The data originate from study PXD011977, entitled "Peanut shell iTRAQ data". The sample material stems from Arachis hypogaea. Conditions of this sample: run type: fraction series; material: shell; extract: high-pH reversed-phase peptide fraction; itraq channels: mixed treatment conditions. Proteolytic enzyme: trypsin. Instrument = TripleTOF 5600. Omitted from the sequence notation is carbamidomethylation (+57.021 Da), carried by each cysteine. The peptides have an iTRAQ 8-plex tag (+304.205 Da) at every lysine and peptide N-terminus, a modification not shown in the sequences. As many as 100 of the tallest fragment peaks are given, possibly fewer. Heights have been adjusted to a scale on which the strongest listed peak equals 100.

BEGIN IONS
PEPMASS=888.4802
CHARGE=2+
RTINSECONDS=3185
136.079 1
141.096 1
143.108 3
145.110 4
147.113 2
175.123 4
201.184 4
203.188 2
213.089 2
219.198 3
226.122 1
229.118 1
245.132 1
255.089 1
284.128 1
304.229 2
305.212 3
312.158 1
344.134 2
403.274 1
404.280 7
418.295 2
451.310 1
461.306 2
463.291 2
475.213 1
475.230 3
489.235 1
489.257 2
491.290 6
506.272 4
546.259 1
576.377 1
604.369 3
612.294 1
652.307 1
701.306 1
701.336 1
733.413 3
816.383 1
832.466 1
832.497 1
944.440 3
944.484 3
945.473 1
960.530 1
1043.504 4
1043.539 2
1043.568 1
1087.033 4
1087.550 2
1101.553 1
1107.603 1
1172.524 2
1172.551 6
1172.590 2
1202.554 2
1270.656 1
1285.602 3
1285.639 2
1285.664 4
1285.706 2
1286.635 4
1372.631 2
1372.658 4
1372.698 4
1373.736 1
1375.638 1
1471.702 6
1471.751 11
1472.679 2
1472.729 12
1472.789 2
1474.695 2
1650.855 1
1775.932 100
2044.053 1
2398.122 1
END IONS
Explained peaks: cleaved tag 305.212 | a(1) 463.291 | b(1) 491.290 | y(4) 506.272 | a(2) 576.377 | b(2) 604.369 | y(5)-NH3 652.307 | b(3) 733.413 | b(4) 832.497 | b(6) 960.530 | y(9) 1043.539 | b(7) 1107.603 | y(10) 1172.590 | b(8) 1270.656 | y(11) 1285.664 | parent 1775.932
ID: WIEVGAFYPFSR - good
PTMs: only the fixed ones | Elemental formula: C80[13C]7H122N19[15N]O20 | Precursor mass error: +6.1 ppm | Intensity explained: 47% | Bond coverage: 7 of 11 | Precursor neutral mass: 1774.946 Da | Order taken from the database: G5-A6, P9-R12